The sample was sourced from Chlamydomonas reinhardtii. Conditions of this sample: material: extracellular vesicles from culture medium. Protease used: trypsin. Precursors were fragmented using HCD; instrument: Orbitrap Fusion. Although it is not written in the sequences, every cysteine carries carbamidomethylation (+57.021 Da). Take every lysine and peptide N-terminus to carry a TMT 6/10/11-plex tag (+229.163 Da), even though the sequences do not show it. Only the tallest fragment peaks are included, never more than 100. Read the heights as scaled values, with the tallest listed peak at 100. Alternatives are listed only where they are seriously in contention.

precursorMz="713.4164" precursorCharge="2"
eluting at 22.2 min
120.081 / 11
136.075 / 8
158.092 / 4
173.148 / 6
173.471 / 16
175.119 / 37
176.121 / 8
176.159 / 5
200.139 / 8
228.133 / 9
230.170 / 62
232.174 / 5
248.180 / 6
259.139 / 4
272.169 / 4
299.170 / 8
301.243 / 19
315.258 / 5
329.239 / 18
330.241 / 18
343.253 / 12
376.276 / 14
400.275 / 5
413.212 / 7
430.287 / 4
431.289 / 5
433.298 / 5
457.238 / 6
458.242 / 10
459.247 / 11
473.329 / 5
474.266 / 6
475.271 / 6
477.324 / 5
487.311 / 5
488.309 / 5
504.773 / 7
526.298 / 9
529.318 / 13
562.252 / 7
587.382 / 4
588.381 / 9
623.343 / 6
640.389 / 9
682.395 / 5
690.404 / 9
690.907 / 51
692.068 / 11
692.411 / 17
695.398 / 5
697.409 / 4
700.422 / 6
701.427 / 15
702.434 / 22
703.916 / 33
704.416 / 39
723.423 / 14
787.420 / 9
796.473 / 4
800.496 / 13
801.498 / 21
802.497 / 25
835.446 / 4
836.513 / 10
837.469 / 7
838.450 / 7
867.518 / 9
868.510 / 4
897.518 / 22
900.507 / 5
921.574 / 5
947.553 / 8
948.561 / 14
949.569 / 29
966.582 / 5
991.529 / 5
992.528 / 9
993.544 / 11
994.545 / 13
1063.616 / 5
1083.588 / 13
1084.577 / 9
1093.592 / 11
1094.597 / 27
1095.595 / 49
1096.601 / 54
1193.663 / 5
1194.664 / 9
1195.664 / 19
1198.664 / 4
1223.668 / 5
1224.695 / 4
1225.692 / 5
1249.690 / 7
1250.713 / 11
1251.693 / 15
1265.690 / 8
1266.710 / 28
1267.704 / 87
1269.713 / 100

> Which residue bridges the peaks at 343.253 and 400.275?
The residue matching the gap of 57.022 is glycine (G), residue mass 57.021.

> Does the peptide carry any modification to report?
Yes, deamidation on Q3.

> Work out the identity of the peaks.
175.119 (y1 +R); 897.518 (y9); 1083.588 (y11 +GQ(deam)); 343.253 (b1 +L); 400.275 (b2 +G); 529.318 (b3 +Q(deam)); 697.409 (b5 +PA); 796.473 (b6 +V); 867.518 (b7 +A); 966.582 (b8 +V); 1251.693 (b11 +VAD); 158.092 (y1-NH3); 504.773 (y10-H2O^2); 948.561 (b8-H2O); 949.569 (b8-NH3); 315.258 (a1); 704.416 (parent-H2O^2); 230.170 (intact tag); 176.121 (y1 isotope)

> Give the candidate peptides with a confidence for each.
LGQ(deam)PAVAVVADR
Confidence: very strong

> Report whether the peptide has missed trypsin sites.
The peptide contains none.

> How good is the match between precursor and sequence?
The mass error is -0.5 ppm, as the calculated m/z is 713.4168.

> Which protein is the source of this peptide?
Fungal lipase-type domain-containing protein (CHLRE_09g390615v5, A0A2K3DE56), residues 178 to 189.

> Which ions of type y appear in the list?
y1, y9 and y11.